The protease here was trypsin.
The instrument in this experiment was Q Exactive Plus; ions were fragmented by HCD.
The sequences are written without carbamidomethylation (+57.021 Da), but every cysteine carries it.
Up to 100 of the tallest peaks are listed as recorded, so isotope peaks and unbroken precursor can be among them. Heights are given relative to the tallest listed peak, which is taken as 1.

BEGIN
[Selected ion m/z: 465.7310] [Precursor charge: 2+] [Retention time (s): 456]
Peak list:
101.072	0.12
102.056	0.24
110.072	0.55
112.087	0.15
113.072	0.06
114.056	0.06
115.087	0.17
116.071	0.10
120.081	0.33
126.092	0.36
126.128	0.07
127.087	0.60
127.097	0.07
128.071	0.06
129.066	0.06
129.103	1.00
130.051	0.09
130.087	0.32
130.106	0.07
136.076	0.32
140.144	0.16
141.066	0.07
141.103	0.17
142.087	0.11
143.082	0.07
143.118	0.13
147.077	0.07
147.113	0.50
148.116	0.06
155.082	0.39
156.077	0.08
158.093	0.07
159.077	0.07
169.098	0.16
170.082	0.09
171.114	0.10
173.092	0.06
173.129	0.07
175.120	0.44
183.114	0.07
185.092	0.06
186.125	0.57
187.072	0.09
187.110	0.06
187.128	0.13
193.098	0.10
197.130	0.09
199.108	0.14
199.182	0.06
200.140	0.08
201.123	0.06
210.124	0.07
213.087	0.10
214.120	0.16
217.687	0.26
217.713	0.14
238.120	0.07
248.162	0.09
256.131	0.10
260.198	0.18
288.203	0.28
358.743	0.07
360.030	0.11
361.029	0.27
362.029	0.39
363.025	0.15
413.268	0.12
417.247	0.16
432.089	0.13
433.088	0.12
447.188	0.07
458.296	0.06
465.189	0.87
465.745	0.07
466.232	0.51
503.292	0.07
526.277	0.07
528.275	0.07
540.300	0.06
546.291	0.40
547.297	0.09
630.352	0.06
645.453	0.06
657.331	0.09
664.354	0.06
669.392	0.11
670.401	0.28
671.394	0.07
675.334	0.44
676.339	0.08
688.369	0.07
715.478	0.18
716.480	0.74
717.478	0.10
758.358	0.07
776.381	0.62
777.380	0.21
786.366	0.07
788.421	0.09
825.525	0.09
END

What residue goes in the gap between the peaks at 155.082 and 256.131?
Taking the difference yields 101.049, in agreement with threonine (T), residue mass 101.048.

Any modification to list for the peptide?
None to report.

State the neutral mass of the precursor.
The m/z less the proton mass (1.00728), all multiplied by 2, is 929.447 Da.

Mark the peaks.
175.120: y1 +R, 288.203: y2 +L, 417.247: y3 +E, 546.291: y4 +E, 675.334: y5 +E, 776.381: y6 +T, 155.082: b2 +GP, 256.131: b3 +T, 158.093: y1-NH3, 528.275: y4-H2O, 238.120: b3-H2O, 127.087: a2, 102.056: imm. E, 112.087: imm. R-NH3, 547.297: y4 M+1, 676.339: y5 M+1, 777.380: y6 M+1

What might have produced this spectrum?
GPTEEELR 0.99

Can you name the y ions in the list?
y1, y2, y3, y4, y5 and y6.

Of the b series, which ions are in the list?
b2 and b3.

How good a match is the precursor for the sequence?
Since the calculated m/z is 465.7300, the error works out to +2.2 ppm.